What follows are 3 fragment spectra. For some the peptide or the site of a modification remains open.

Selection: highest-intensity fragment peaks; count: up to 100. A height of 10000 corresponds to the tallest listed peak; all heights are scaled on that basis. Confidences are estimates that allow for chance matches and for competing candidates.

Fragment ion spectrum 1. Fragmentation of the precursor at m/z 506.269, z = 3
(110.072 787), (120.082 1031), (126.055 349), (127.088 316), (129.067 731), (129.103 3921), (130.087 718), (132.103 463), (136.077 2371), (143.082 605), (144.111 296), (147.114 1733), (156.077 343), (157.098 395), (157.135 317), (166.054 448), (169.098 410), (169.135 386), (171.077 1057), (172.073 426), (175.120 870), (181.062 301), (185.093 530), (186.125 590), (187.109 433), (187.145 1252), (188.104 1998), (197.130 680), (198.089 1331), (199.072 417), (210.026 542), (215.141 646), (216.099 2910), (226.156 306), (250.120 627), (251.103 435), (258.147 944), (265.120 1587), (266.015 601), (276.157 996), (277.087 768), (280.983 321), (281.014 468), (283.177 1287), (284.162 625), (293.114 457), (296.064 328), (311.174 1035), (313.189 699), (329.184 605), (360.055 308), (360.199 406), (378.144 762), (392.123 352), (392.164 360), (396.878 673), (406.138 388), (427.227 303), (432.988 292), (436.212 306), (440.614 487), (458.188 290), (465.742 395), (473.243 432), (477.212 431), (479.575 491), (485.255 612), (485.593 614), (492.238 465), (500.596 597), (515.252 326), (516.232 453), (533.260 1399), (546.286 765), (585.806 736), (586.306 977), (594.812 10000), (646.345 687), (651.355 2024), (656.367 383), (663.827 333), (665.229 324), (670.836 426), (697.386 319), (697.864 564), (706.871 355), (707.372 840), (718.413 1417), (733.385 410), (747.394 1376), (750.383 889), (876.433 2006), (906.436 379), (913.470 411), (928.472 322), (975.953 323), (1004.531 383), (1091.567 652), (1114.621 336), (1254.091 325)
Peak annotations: 147.114 y1 +K, 276.157 y2 +E, 533.260 y4 +QQ[Deamidated], 646.345 y5 +I, 747.394 y6 +T, 876.433 y7 +E, 1004.531 y8 +K, 1091.567 y9 +S, 546.286 y9^2, 594.812 y10^2 +P, 396.878 y10^3, 651.355 y11^2 +L, 216.099 b2 +NT, 329.184 b3 +L, 129.103 y1-18, 130.087 y1-17, 258.147 y2-18, 515.252 y4-18, 516.232 y4-17, 585.806 y10-18^2, 198.089 b2-18, 199.072 b2-17, 311.174 b3-18, 427.227 b8-18^2, 188.104 a2, 500.596 p-17^3, 157.098 internal PS-28, 185.093 internal PS, 187.145 internal TL-28, 197.130 internal TL-18, 215.141 internal TL, 313.189 internal PSK, 656.367 internal PSKETI, 586.306 y10-18^2 M+1
ID: NTLPSKETIQQ[Deamidated]EK
Probability correct: 75%
Alternative assignments: NTLPSKETIQ[Deamidated]QEK 25%

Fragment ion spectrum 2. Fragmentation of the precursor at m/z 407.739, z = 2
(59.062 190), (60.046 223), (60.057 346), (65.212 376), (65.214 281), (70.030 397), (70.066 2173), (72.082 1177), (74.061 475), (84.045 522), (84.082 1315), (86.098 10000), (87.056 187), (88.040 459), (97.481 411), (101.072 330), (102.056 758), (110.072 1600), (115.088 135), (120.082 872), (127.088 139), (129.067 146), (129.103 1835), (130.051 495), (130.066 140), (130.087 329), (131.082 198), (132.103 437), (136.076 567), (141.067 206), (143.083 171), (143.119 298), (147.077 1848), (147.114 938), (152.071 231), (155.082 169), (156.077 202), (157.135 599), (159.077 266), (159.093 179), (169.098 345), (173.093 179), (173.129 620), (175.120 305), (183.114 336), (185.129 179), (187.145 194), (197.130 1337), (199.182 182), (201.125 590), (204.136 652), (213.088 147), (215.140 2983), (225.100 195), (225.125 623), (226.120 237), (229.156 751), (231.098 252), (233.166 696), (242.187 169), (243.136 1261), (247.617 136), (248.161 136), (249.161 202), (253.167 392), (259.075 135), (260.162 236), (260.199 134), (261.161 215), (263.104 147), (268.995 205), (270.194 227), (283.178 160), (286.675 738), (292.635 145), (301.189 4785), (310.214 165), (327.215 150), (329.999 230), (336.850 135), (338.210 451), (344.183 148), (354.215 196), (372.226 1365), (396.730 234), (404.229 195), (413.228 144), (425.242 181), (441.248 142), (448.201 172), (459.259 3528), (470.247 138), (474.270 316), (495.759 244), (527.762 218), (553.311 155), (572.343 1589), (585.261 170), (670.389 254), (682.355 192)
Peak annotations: 147.114 y1 +K, 204.136 y2 +G, 301.189 y3 +P, 372.226 y4 +A, 459.259 y5 +S, 572.343 y6 +L, 286.675 y6^2, 243.136 b2 +EL, 129.103 y1-18, 130.087 y1-17, 283.178 y3-18, 354.215 y4-18, 441.248 y5-18, 225.125 b2-18, 338.210 b3-18, 425.242 b4-18, 102.056 a1, 215.140 a2, 127.088 internal PG-28, 131.082 internal SA-28, 141.067 internal SA-18, 155.082 internal PG, 159.077 internal SA, 169.098 internal AP, 173.129 internal LS-28, 183.114 internal LS-18, 201.125 internal LS, 226.120 internal APG, 60.046 imm. S, 70.066 imm. P, 84.045 imm. E-18, 84.082 imm. K-17, 86.098 imm. L/I
ID: ELLSAPGK
Probability correct: 99%

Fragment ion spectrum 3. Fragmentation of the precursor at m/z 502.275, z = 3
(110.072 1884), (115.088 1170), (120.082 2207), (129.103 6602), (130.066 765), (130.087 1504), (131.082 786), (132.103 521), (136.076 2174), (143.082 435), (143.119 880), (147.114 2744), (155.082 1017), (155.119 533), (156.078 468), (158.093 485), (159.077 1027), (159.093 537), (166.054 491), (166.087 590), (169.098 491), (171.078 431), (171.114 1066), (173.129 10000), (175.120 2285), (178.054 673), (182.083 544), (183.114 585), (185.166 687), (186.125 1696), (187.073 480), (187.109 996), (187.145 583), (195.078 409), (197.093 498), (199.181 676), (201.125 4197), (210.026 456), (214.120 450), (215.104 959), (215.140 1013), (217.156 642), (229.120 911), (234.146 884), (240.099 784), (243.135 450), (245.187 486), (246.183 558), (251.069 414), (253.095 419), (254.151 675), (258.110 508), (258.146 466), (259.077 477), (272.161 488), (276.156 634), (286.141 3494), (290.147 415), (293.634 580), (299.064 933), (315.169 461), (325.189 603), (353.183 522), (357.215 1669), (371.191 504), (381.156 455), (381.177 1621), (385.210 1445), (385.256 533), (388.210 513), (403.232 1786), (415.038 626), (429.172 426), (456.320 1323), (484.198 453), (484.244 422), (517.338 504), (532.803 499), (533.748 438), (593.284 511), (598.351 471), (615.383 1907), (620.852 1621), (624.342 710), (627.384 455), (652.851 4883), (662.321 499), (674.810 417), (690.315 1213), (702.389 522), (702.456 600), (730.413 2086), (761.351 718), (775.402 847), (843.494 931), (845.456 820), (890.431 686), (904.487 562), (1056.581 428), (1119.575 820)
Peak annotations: 175.120 y1 +R, 290.147 y2 +D, 403.232 y3 +L, 615.383 y5 +IV, 730.413 y6 +D, 843.494 y7 +I, 1119.575 y9 +EM[Oxidation], 624.342 y10^2 +K, 652.851 y11^2 +G, 702.389 y12^2 +V, 201.125 b2 +TV, 258.146 b3 +G, 662.321 b6 +KEM[Oxidation], 775.402 b7 +I, 388.210 b7^2, 890.431 b8 +D, 158.093 y1-17, 620.852 y11-64^2, 183.114 b2-18, 173.129 a2, 315.169 internal GKE
ID: TVGKEM[Oxidation]IDIVLDR
Probability correct: 99%

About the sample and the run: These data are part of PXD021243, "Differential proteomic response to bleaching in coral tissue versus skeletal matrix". Conditions of this sample: organism: Montipora capitata; material: skeletal matrix; treatment: non-bleached. The digestion used trypsin. How were the spectra acquired? On Q Exactive, using HCD.